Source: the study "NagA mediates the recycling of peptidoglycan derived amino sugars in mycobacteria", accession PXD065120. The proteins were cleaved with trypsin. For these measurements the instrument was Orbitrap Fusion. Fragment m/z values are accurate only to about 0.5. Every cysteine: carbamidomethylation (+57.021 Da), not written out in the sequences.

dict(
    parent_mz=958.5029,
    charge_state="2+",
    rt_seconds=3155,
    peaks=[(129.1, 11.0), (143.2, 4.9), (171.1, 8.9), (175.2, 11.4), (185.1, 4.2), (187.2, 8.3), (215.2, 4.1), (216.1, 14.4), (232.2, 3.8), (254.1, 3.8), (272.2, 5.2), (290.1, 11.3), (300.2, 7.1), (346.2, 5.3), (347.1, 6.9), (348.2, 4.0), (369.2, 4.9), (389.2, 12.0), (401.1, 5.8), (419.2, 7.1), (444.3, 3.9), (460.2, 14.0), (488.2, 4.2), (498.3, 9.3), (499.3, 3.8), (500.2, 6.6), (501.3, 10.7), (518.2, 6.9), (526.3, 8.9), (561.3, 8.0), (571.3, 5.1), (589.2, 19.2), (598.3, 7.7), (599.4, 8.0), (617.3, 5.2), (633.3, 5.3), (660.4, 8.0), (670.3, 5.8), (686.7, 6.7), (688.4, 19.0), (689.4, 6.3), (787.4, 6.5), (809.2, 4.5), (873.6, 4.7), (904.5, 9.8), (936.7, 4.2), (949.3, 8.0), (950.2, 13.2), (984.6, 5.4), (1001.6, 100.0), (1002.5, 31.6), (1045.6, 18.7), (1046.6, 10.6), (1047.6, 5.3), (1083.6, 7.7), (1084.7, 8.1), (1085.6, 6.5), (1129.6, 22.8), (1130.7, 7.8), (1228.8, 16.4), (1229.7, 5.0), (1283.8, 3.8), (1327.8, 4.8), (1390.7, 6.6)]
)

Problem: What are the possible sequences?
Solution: AVECEVVKPPFVTPSTR
Estimated confidence: 0.99

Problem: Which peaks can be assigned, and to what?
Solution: 143.2 -> a2, 171.1 -> b2, 175.2 -> y1, 272.2 -> a3, 300.2 -> b3, 346.2 -> y3-17, 460.2 -> b4 or y4, 501.3 -> y9^2+, 571.3 -> b5-18, 589.2 -> b5, 660.4 -> y6, 670.3 -> b6-18, 688.4 -> b6, 689.4 -> b6 isotope, 787.4 -> b7, 873.6 -> y15^2+, 904.5 -> y8, 1001.6 -> y9, 1002.5 -> y9 isotope, 1129.6 -> y10, 1130.7 -> y10 isotope, 1228.8 -> y11, 1229.7 -> y11 isotope, 1327.8 -> y12

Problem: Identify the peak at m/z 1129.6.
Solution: m/z 1129.6 corresponds to y10, i.e. the last 10 residues (KPPFVTPSTR), charge 1+.